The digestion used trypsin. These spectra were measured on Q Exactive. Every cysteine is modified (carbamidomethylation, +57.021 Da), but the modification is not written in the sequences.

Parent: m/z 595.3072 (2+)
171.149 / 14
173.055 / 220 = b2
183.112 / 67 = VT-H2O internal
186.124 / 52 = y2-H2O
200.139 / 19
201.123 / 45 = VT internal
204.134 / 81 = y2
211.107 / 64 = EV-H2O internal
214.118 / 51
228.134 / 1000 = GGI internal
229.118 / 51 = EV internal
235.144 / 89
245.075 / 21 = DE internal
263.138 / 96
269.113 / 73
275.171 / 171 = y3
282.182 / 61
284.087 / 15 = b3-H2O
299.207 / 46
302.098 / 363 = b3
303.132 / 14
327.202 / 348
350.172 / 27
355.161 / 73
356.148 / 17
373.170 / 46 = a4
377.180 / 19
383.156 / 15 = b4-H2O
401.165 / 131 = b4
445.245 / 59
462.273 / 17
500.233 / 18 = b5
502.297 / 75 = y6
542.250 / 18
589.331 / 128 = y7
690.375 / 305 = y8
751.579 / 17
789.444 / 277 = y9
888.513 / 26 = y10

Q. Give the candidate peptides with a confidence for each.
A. GDEVVTSGGIAGK (0.99)